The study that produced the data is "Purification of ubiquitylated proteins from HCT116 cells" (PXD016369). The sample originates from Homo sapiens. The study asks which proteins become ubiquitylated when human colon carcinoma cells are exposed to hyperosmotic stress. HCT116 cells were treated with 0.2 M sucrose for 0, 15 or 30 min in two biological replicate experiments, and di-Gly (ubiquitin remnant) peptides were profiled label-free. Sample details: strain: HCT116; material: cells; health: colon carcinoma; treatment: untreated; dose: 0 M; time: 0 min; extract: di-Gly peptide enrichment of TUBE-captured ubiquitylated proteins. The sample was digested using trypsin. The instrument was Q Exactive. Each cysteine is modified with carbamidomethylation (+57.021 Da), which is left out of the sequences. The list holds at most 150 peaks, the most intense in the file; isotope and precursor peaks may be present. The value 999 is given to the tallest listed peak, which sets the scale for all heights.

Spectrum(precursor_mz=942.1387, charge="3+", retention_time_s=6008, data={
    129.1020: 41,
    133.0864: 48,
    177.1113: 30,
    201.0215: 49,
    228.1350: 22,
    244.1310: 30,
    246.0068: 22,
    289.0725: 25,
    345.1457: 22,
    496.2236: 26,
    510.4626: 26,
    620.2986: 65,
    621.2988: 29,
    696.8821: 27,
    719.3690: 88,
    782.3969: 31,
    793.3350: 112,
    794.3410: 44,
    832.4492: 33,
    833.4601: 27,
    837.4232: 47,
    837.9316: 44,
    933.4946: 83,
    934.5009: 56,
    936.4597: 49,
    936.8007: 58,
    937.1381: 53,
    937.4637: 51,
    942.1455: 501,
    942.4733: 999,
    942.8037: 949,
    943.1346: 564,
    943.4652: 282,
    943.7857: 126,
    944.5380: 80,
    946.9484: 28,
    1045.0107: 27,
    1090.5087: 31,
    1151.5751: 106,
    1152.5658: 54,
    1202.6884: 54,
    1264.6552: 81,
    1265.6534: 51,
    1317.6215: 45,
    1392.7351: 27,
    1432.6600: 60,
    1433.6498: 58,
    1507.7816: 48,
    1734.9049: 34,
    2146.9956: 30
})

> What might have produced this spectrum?
RNQSFCPTVNLDKLW(diox)TLVSEQTR, probability 90%

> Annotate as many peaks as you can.
- b6, 793.3350
- y9, 1151.5751
- y6, 719.3690
- y8, 933.4946
- y10, 1264.6552
- y5, 620.2986
- b12, 1432.6600
- prec-NH3^3+i, 936.8007
- y8+i, 934.5009
- prec-NH3^3+2i, 937.1381
- y10+i, 1265.6534
- prec-NH3^3, 936.4597
- y12, 1507.7816
- b14^2, 837.4232
- b11, 1317.6215
- b14^2+i, 837.9316
- b6+i, 794.3410
- y14, 1734.9049
- y7, 832.4492
- b9, 1090.5087
- int. DK, 244.1310
- y5+i, 621.2988
- b17-NH3^2, 1045.0107
- y7+i, 833.4601
- y11^2, 696.8821
- y11, 1392.7351
- b8^2, 496.2236
- int. NL, 228.1350

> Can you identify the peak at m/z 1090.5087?
The signal at m/z 1090.5087 corresponds to b9, namely the first 9 residues (RNQSFCPTV), charge 1+.

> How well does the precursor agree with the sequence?
We calculate m/z 942.1397, so the error is -1.1 ppm.

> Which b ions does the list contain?
b6, b8, b9, b11, b12 and b14.

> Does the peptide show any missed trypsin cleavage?
missed=2; after R1 and K13.